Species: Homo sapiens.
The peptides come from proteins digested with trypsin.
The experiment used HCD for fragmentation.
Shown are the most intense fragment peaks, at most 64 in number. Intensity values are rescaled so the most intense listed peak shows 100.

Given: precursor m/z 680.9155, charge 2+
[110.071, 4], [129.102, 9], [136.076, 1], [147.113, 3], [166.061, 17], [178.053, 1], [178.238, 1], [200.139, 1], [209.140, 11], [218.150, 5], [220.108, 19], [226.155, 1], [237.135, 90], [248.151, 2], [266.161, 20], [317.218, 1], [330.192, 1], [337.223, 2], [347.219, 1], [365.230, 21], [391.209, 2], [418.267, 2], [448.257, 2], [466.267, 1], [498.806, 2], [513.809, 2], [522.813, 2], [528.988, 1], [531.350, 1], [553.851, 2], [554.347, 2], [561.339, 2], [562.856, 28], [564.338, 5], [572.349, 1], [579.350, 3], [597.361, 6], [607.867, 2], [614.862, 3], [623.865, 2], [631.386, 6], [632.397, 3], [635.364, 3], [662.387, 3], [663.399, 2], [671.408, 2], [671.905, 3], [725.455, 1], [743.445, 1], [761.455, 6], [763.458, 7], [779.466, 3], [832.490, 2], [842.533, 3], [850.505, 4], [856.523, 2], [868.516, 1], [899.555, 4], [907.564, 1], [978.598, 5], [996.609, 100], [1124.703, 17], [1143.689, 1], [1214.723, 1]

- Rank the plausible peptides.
  VHKPGPITLTVAK
How sure: probable, 90%
Other contenders: none

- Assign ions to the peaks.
  147.113: y1, 218.150: y2, 317.218: y3, 418.267: y4, 531.350: y5, 632.397: y6, 842.533: y8, 899.555: y9, 996.609: y10, 498.806: y10++, 1124.703: y11, 562.856: y11++, 631.386: y12++, 237.135: b2, 365.230: b3, 522.813: b10++, 1143.689: b11, 572.349: b11++, 1214.723: b12, 607.867: b12++, 129.102: y1-H2O, 200.139: y2-H2O, 978.598: y10-H2O, 553.851: y11-H2O++, 554.347: y11-NH3++, 347.219: b3-H2O, 513.809: b10-H2O++, 209.140: a2, 226.155: int. KP, 266.161: int. HK, 466.267: int. PGPIT, 579.350: int. PGPITL, 110.071: immonium H

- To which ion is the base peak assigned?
  Ion y10 is the peak at m/z 996.609: the last 10 residues (PGPITLTVAK), charge 1+.